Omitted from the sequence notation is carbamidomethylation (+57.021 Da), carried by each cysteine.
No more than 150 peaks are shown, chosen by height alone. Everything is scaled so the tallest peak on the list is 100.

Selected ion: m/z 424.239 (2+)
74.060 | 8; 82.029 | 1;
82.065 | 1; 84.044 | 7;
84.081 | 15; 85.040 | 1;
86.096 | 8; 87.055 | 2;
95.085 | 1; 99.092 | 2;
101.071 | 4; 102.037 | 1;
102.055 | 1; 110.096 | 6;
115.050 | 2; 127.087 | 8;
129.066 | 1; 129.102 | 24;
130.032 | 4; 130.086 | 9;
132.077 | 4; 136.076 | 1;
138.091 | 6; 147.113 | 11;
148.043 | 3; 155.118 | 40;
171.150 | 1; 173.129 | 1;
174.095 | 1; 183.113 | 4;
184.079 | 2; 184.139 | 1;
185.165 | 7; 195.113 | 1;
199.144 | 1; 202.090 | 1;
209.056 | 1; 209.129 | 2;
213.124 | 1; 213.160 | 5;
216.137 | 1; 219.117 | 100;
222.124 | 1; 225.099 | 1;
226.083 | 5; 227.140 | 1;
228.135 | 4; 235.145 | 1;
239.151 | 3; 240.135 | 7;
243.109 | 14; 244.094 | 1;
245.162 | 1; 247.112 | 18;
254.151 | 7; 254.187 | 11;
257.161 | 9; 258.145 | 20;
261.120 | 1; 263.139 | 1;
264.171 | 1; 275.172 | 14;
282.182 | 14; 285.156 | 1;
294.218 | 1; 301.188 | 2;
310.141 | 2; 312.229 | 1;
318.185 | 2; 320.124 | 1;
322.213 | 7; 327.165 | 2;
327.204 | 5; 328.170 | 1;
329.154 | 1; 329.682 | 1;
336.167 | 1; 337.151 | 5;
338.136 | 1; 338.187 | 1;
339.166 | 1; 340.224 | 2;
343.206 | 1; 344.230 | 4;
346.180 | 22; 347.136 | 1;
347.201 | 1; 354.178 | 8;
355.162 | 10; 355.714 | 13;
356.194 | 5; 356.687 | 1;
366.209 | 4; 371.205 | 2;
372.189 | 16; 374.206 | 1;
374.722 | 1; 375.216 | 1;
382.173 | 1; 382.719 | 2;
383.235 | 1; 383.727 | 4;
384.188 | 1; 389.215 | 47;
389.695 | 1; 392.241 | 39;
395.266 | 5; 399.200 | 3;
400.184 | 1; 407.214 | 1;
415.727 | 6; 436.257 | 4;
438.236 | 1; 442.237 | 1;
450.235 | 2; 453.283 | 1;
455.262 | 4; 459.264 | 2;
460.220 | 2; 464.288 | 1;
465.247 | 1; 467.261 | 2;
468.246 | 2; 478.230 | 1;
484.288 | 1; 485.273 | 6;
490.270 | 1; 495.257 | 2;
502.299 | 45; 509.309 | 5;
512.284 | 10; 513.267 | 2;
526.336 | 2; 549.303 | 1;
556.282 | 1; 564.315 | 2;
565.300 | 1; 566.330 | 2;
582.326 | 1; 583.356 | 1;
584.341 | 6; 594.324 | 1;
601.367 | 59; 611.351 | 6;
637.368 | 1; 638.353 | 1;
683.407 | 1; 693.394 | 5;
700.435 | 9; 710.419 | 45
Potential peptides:
1. M(ox)VVINQK 0.99
Modified residues: oxidation on M1
Formula: C36H66N10O11S
Monoisotopic mass: 846.4633 Da
Intensity explained: 63%
Bonds covered: 6 of 6
From protein: magnesium-protoporphyrin IX monomethyl ester (oxidative) cyclase (KIW84_032779, A0A9D4XUV2)
Protein positions: 344-350
Identified fragments: 84.044 = imm(Q-NH3), 84.081 = imm(K-NH3), 86.096 = imm(L/I), 87.055 = imm(N), 101.071 = imm(Q), 129.102 = y1-H2O, 130.086 = y1-NH3, 147.113 = y1, 171.150 = VV-CO internal, 183.113 = b2-CH4SO, 185.165 = VI-CO internal, 199.144 = VV internal, 213.160 = VI internal, 219.117 = a2, 228.135 = IN internal, 243.109 = NQ internal, 247.112 = b2, 257.161 = y2-H2O, 258.145 = y2-NH3, 275.172 = y2, 282.182 = b3-CH4SO, 301.188 = y5 2+, 312.229 = VVI internal, 318.185 = a3, 327.204 = VIN internal, 346.180 = b3, 356.194 = INQ internal, 371.205 = y3-H2O, 372.189 = y3-NH3, 389.215 = y3, 392.241 = p-CH4SO 2+, 395.266 = b4-CH4SO, 415.727 = p-NH3 2+, 455.262 = VINQ internal, 459.264 = b4, 484.288 = y4-H2O, 485.273 = y4-NH3, 502.299 = y4, 509.309 = b5-CH4SO, 556.282 = b5-NH3, 584.341 = y5-NH3, 601.367 = y5, 637.368 = b6-CH4SO, 683.407 = y6-NH3, 700.435 = y6

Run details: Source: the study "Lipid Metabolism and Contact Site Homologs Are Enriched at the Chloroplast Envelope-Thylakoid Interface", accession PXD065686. This sample is of Lathyrus oleraceus origin. The sample: material: chloroplast membrane fraction; extract: sucrose gradient membrane fraction, in-gel tryptic digest. Protease: trypsin. Acquired on Orbitrap Eclipse.